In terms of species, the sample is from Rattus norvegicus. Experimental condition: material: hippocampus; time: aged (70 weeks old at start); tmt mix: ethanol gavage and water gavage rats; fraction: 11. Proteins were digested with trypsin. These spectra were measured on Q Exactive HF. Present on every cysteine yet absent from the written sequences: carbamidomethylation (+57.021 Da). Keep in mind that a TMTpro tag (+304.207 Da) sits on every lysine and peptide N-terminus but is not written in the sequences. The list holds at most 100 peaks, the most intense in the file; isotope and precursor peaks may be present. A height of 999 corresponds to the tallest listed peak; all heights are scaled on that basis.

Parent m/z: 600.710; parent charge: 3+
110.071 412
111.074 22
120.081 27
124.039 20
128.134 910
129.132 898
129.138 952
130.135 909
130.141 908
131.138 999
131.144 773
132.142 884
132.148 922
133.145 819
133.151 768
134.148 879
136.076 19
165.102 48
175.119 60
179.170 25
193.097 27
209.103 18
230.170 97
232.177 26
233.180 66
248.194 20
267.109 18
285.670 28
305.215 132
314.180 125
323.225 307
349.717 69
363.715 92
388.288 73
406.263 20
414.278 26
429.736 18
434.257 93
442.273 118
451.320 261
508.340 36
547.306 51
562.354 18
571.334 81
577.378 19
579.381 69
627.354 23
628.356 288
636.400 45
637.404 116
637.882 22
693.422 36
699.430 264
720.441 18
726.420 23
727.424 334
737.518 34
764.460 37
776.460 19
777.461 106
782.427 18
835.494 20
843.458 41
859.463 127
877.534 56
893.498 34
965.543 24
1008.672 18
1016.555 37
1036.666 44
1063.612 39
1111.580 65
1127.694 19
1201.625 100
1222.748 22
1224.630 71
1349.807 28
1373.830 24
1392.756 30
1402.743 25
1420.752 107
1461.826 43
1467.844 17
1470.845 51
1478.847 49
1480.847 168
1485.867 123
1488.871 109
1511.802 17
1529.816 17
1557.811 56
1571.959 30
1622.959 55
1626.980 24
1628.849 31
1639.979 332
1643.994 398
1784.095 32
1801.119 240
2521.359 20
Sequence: KVAEANQK, probability 90%
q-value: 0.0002
Source protein: U4/U6 small nuclear ribonucleoprotein Prp31 (Prpf31, A6KS26)
Residues whose order the peaks leave open: V2-A3
What each peak is:
mz,ion
131.138,reporter ion
129.138,reporter ion
132.148,reporter ion
128.134,reporter ion
130.135,reporter ion
130.141,reporter ion
129.132,reporter ion
132.142,reporter ion
134.148,reporter ion
133.145,reporter ion
131.144,reporter ion
133.151,reporter ion
451.320,y1
305.215,intact tag
579.381,y2
1036.666,b4
1063.612,y7
764.460,y4
693.422,y3
893.498,y5
737.518,b1
1349.807,b7
1008.672,a4
562.354,y2-NH3